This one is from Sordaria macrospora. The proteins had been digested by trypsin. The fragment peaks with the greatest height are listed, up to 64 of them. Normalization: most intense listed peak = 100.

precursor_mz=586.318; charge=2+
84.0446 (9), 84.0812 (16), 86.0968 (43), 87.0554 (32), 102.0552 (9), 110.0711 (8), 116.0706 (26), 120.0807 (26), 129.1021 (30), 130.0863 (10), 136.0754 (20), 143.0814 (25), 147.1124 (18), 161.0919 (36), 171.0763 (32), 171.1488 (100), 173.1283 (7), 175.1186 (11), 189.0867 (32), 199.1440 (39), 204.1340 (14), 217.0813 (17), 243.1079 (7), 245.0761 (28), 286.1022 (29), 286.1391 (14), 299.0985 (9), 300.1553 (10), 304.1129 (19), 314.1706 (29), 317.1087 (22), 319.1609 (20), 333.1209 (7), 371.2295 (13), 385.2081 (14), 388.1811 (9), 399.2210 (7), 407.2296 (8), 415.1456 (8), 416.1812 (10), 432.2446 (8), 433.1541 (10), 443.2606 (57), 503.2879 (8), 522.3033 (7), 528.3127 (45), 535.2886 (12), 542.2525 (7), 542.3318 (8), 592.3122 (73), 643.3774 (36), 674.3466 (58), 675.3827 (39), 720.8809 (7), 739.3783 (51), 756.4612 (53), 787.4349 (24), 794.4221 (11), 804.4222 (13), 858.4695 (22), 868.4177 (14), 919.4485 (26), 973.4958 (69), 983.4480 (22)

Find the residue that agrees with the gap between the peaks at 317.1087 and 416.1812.
Between the peaks lies a gap of 99.0725, matching valine (V), for which the residue mass is 99.0684.

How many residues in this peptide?
The peptide is 12 residues long.

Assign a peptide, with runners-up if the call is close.
DSNVLTVPAGAK
Probability: 0.99

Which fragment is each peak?
  443.26 y5
  756.46 y8
  86.10 imm L/I
  643.38 y7
  87.06 imm N
  129.10 y1-H2O
  317.11 b3
  147.11 y1
  84.08 imm K-NH3
  130.09 y1-NH3
  416.18 b4
  299.10 b3-H2O
  388.18 a4
  542.33 y6